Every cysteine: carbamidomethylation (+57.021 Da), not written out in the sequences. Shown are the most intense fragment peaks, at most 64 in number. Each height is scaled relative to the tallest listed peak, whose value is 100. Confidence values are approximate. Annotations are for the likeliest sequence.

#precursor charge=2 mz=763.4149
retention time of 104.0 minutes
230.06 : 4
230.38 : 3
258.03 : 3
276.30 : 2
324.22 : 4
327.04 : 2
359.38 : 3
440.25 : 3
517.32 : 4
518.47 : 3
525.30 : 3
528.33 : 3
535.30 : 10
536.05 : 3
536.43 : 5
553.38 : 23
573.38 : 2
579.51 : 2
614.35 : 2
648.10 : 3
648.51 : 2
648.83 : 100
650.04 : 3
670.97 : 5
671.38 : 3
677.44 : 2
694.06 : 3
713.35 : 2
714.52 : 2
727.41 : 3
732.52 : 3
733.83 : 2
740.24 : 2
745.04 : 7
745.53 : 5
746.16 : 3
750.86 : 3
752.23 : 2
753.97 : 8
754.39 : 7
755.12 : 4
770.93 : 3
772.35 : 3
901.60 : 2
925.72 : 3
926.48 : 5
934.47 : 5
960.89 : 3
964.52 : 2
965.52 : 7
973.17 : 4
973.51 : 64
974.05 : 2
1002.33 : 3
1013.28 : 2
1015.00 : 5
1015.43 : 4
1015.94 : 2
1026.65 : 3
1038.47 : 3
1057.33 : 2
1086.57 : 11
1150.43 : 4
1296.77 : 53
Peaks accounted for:
276.30  y2
973.51  y8
1086.57  y9
1296.77  y11
648.83  y11++
230.06  b2
440.25  b4
553.38  b5
535.30  b5-H2O
745.53  b7-H2O
525.30  a5
Top hit: TQPLLPLDQMLEK [99%]
Mods: none
Monoisotopic mass: 1524.8222 Da
Matched intensity: 61%
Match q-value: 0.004
From protein: Matrin-type domain-containing protein (AB1Y20_013975, A0AB34II01)
Location: 199-211
Protein's organism: Prymnesium parvum

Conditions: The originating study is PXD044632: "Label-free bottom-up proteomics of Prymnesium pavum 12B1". Organism: Prymnesium parvum. The protease used was trypsin. Peptides were fragmented with CID and the spectra were recorded on Orbitrap Fusion. Fragment masses are of low resolution, good to about 0.5 m/z.